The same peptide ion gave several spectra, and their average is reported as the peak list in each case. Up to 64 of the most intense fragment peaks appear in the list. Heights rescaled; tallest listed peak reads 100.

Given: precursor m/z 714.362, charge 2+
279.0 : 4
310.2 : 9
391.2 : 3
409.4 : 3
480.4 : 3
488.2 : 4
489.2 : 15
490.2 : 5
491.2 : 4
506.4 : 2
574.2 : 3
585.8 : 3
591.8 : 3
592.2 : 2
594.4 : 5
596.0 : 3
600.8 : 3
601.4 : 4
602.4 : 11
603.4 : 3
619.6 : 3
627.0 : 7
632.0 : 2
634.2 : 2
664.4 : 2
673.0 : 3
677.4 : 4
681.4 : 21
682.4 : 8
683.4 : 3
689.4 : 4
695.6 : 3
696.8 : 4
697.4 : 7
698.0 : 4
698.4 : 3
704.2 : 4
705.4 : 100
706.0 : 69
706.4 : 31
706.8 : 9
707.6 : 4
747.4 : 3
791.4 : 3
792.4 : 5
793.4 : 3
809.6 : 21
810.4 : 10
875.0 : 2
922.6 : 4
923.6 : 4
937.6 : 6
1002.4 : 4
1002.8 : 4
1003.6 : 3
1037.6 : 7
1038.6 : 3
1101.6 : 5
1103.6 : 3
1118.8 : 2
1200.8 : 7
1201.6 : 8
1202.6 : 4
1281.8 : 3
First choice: QVYDIQSNAVYK [99%]
Calculated mass: 1426.7092 Da
Share of listed intensity explained: 52%
Bonds covered: 9 of 11
Interpreted peaks: 705.4 -> p-H2O++ | 681.4 -> y6 | 809.6 -> y7 | 489.2 -> b4-NH3 | 602.4 -> b5-NH3 | 810.4 -> y7 13C | 310.2 -> y2 | 682.4 -> y6 13C | 1037.6 -> y9 | 1200.8 -> y10 | 594.4 -> y5 | 1101.6 -> b10-NH3 | 490.2 -> b4-NH3 13C | 601.4 -> b5-H2O | 922.6 -> y8 | 488.2 -> b4-H2O | 480.4 -> y4 | 747.4 -> b6 | 791.4 -> y7-H2O | 409.4 -> y3 | 603.4 -> b5-NH3 13C | 1038.6 -> y9 13C | 506.4 -> b4 | 664.4 -> y6-NH3

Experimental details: Species sampled: Danio rerio. Which fragmentation method? CID. MS2 resolution: low (0.5 m/z tolerance).